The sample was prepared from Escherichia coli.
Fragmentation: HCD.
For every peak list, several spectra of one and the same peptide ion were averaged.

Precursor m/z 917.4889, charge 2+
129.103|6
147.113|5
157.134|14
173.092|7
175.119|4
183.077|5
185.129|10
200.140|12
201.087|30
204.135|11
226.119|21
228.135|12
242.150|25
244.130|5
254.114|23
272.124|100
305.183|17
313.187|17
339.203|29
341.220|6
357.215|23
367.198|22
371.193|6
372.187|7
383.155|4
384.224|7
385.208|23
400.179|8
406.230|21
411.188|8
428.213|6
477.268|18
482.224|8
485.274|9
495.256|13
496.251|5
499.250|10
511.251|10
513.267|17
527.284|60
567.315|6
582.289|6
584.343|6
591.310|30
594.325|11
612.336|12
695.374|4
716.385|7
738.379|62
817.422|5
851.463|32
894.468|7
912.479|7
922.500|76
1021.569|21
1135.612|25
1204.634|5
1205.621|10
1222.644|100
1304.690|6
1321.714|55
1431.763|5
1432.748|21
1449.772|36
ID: EAAIQVSNVAIFNATTGK (99%)
Calculated monoisotopic mass: 1832.9632 Da | Matched intensity: 84% | Residues the ladder does not order: E1-A2
Peak annotations:
129.103|6 (y1-H2O)
147.113|5 (y1)
157.134|14 (int(AI-CO))
173.092|7 (a2)
175.119|4 (?)
183.077|5 (b2-H2O)
185.129|10 (int(AI))
200.140|12 (int(QV-CO))
201.087|30 (b2)
204.135|11 (y2)
226.119|21 (?)
228.135|12 (int(QV))
242.150|25 (int(IQ))
244.130|5 (a3)
254.114|23 (b3-H2O)
272.124|100 (b3)
305.183|17 (y3)
313.187|17 (int(AIQ))
339.203|29 (?)
341.220|6 (int(IQV))
357.215|23 (a4)
367.198|22 (b4-H2O)
371.193|6 (?)
372.187|7 (int(SNVA))
383.155|4 (?)
384.224|7 (int(AAIQ))
385.208|23 (b4)
400.179|8 (?)
406.230|21 (y4)
411.188|8 (?)
428.213|6 (?)
477.268|18 (y5)
482.224|8 (?)
485.274|9 (a5)
495.256|13 (b5-H2O)
496.251|5 (b5-H2O iso1)
499.250|10 (?)
511.251|10 (?)
513.267|17 (b5)
527.284|60 (?)
567.315|6 (?)
582.289|6 (?)
584.343|6 (a6)
591.310|30 (y6)
594.325|11 (b6-H2O)
612.336|12 (b6)
695.374|4 (?)
716.385|7 (y14-H2O^2+)
738.379|62 (y7)
817.422|5 (?)
851.463|32 (y8)
894.468|7 (b9-H2O)
912.479|7 (b9)
922.500|76 (y9)
1021.569|21 (y10)
1135.612|25 (y11)
1204.634|5 (y12-H2O)
1205.621|10 (y12-NH3)
1222.644|100 (y12)
1304.690|6 (y13-NH3)
1321.714|55 (y13)
1431.763|5 (y14-H2O)
1432.748|21 (y14-NH3)
1449.772|36 (y14)